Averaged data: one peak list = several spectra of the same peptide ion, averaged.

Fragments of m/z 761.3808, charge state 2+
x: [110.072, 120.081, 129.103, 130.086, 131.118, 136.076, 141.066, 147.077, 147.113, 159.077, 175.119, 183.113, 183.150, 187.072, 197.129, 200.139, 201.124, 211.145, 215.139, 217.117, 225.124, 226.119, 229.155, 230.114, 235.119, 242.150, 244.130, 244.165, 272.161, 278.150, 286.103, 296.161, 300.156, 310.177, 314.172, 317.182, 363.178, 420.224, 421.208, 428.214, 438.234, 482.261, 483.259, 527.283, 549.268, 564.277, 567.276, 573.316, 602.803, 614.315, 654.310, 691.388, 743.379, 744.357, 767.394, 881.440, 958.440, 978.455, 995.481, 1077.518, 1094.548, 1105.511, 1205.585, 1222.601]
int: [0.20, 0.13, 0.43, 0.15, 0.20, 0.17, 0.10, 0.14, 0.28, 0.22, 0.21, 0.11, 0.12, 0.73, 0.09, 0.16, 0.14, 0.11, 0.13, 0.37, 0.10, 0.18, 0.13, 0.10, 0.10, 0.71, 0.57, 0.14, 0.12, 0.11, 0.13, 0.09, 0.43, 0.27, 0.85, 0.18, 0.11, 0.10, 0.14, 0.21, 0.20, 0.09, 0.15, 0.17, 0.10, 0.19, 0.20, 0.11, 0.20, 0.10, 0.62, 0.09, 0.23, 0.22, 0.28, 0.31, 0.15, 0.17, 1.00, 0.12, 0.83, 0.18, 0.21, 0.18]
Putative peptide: GELQVNNLSEQYK
Probability correct: 99%
Molecular formula: C65H104N18O24; Calculated mass: 1520.7471 Da; Explained intensity: 58%; Cleavages seen: 11 of 12
Matched peaks:
- y8+, 995.481
- y9+, 1094.548
- b2+, 187.072
- internal-LQ, 242.150
- y5+, 654.310
- b3+, 300.156
- y1-H2O+, 129.103
- y7+, 881.440
- y1+, 147.113
- y6+, 767.394
- y2+, 310.177
- a2+, 159.077
- b4+, 428.214
- y10-NH3+, 1205.585
- y3+, 438.234
- y4+, 567.276
- y10-H2O++, 602.803
- y10+, 1222.601
- b5+, 527.283
- imm(Y), 136.076
- y8-NH3+, 978.455
- y1-NH3+, 130.086
- y3-NH3+, 421.208
- internal-LS, 201.124
- a3+, 272.161
- y9-NH3+, 1077.518
- internal-LS-H2O, 183.113
- y3-H2O+, 420.224
- y4-H2O+, 549.268

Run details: In terms of species, the sample is from Escherichia coli. Fragmentation technique: HCD.